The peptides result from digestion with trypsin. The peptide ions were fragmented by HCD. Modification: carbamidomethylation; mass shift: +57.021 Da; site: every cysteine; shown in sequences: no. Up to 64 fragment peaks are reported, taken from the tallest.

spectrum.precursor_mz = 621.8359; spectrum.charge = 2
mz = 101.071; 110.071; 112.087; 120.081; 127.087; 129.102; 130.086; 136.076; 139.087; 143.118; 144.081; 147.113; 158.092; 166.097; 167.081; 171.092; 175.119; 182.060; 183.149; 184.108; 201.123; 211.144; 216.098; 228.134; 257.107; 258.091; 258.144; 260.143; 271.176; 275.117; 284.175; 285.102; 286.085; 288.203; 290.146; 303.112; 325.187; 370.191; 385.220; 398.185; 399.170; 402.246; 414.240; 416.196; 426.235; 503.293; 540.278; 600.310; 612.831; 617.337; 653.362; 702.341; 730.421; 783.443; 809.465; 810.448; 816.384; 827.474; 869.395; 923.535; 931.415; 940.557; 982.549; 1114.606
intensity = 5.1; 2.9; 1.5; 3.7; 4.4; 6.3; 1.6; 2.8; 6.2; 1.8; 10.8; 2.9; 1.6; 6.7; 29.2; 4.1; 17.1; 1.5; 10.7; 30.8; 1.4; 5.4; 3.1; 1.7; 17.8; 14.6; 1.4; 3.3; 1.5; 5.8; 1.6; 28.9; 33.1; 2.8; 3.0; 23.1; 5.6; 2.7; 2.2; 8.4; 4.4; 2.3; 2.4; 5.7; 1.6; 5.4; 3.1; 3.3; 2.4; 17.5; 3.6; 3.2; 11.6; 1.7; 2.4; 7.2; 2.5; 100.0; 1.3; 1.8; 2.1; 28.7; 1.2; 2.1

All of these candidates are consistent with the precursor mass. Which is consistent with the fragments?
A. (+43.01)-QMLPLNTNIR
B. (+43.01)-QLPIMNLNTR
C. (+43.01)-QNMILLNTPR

Option A: (+43.01)-QMLPLNTNIR. Matches (b and y ions) = 11 for A, 3 for B and 1 for C.

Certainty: secure
Fragment annotation: Imm-Q 101.071; Imm-R-NH3 112.087; y1-NH3 158.092; y1 175.119; internal LP-CO 183.149; internal LP 211.144; internal NT 216.098; internal LN 228.134; y2-NH3 271.176; a2 275.117; b2-H2O 285.102; b2-NH3 286.085; y2 288.203; b2 303.112; internal PLN 325.187; y3-NH3 385.220; b3-H2O 398.185; b3-NH3 399.170; y3 402.246; y7++ 414.240; b3 416.196; internal PLNT 426.235; y4 503.293; internal PLNTN 540.278; y5-NH3 600.310; p-H2O++ 612.831; y5 617.337; internal PLNTNI 653.362; y6 730.421; y7-H2O 809.465; y7-NH3 810.448; y7 827.474; y8-NH3 923.535; y8 940.557